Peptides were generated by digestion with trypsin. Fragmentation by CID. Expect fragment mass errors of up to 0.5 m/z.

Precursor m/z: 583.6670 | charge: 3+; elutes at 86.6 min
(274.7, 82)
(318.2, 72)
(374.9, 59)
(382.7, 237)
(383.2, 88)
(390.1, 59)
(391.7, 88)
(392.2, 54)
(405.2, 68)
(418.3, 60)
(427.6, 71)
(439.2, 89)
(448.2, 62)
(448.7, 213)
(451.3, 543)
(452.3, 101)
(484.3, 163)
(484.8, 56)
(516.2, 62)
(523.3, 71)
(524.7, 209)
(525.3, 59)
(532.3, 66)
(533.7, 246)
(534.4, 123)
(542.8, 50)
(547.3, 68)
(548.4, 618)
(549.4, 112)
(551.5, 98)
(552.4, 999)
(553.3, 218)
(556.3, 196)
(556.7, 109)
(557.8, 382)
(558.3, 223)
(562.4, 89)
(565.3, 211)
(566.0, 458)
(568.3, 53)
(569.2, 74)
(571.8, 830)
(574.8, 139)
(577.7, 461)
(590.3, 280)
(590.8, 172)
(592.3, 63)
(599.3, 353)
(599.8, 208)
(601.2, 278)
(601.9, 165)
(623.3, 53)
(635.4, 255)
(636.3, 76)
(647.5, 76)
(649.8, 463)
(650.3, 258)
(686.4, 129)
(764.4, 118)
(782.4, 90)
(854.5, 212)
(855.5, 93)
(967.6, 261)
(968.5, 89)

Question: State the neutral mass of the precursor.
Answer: Multiplying (m/z − 1.00728) by 3 gives a neutral mass of 1747.979 Da.

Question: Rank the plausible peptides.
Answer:
#1 (tmtpro)-FFSPAIM(ox)SPK(tmtpro), 99%

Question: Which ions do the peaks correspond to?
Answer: 274.7 = y2++, 318.2 = y3++, 448.7 = y5++, 451.3 = y1, 484.3 = b6++ or y6++, 523.3 = y7-H2O++, 532.3 = y7++, 548.4 = y2, 549.4 = y2 iso1, 557.8 = b7++, 577.7 = p-H2O+++, 592.3 = b8-H2O++, 599.3 = b2, 601.2 = b8++, 635.4 = y3, 636.3 = y3 iso1, 650.3 = b9++, 686.4 = b3, 764.4 = y4-H2O, 782.4 = y4, 854.5 = b5, 855.5 = b5 iso1, 967.6 = b6, 968.5 = b6 iso1

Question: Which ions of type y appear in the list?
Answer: y1, y2, y3, y4, y5 and y7.

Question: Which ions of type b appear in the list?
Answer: b2, b3, b5, b6, b7, b8 and b9.

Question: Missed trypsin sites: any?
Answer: Missed sites: 0.